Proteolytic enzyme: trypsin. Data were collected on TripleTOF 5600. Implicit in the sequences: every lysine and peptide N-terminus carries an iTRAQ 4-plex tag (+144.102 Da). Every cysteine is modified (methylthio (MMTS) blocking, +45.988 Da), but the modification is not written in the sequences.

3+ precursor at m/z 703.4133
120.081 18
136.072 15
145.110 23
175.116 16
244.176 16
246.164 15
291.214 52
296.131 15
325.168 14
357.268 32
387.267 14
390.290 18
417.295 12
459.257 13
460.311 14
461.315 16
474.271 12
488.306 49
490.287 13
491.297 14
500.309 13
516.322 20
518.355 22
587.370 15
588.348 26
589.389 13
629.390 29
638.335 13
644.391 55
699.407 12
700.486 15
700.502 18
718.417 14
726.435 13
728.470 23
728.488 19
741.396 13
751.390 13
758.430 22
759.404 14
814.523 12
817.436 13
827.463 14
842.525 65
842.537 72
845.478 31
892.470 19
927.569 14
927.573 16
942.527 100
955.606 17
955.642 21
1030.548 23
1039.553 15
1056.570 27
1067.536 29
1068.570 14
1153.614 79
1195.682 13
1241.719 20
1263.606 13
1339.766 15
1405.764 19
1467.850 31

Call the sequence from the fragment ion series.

Precursor at m/z 703.4133 and 3+, hence neutral mass 2107.218 Da.

y-ion ladder, read starting at the C-terminus, from H2O plus a proton (19.018):
y1 175.116: +156.098 = R
y3 387.267: +212.151 = maybe L/I + V; order not shown
y4 516.322: +129.055 = E
y5 629.390: +113.068 = L/I
y6 758.430: +129.040 = E
y7 845.478: +87.048 = S
y8 942.527: +97.049 = P
y9 1056.570: +114.043 = N
y10 1153.614: +97.044 = P
From the final y ion to the full peptide (MH+): 954.61 = an unresolved gap

b ladder, starting at 1.007 for a proton, read from the N-terminus:
b2 518.355: +517.348 = maybe K(+144.10) + T, after taking off the terminal +144.10; order not shown
b4 728.488: +210.133 = maybe L/I + P; order not shown
b5 842.537: +114.049 = N
b6 955.606: +113.069 = L/I

From these steps alone: [gap 517.348][gap 210.133]NLPNPSELE[gap 212.151]R. Any L could be I.

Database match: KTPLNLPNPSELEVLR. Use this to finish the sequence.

The gap of 517.348 is (+144.10)-K(+144.10)T, calculated 517.347.
The gap of 210.133 is PL, calculated 210.137.
The gap of 212.151 is VL, calculated 212.152.
The peptide's calculated mass is 2107.224 Da.

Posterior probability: 0.99
Identified fragments: y1 = 175.116; y3 = 387.267; y4 = 516.322; y5 = 629.390; y6 = 758.430; y7 = 845.478; y8 = 942.527; y9 = 1056.570; y10 = 1153.614; b2 = 518.355; b4 = 728.488; b5 = 842.537; b6 = 955.606; y7-H2O = 827.463; y9-NH3 = 1039.553; cleaved tag = 145.110